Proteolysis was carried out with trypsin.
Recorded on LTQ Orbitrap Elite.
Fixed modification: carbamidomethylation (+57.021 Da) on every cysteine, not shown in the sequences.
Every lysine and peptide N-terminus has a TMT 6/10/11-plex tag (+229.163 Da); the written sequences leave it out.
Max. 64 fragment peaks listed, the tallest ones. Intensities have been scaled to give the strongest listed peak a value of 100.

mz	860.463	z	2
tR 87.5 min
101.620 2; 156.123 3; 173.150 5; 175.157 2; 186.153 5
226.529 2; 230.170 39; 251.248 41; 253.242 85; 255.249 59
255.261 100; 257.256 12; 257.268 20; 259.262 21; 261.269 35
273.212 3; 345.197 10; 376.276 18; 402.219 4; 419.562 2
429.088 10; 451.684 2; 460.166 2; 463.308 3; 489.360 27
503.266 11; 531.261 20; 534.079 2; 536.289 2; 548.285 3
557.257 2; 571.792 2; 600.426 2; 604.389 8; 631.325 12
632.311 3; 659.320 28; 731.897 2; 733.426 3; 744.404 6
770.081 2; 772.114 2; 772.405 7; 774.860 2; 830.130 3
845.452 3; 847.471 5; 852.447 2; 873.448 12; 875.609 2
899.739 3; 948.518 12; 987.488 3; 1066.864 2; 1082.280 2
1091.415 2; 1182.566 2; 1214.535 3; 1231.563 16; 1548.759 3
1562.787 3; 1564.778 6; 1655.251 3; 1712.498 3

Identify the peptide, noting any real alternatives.
- DGEQLTNEDIK	99%

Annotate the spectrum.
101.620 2 ?; 156.123 3 ?; 173.150 5 ?; 175.157 2 ?; 186.153 5 ?
226.529 2 ?; 230.170 39 intact tag; 251.248 41 ?; 253.242 85 ?; 255.249 59 ?
255.261 100 ?; 257.256 12 ?; 257.268 20 ?; 259.262 21 ?; 261.269 35 ?
273.212 3 ?; 345.197 10 b1; 376.276 18 y1; 402.219 4 b2; 419.562 2 ?
429.088 10 ?; 451.684 2 ?; 460.166 2 internal TNED; 463.308 3 ?; 489.360 27 y2
503.266 11 a3; 531.261 20 b3; 534.079 2 ?; 536.289 2 ?; 548.285 3 ?
557.257 2 ?; 571.792 2 ?; 600.426 2 ?; 604.389 8 y3; 631.325 12 a4
632.311 3 ?; 659.320 28 b4; 731.897 2 ?; 733.426 3 y4; 744.404 6 a5
770.081 2 ?; 772.114 2 ?; 772.405 7 b5; 774.860 2 ?; 830.130 3 ?
845.452 3 a6; 847.471 5 y5; 852.447 2 ?; 873.448 12 b6; 875.609 2 ?
899.739 3 ?; 948.518 12 y6; 987.488 3 b7; 1066.864 2 ?; 1082.280 2 ?
1091.415 2 ?; 1182.566 2 ?; 1214.535 3 b9-NH3; 1231.563 16 b9; 1548.759 3 ?
1562.787 3 ?; 1564.778 6 ?; 1655.251 3 ?; 1712.498 3 ?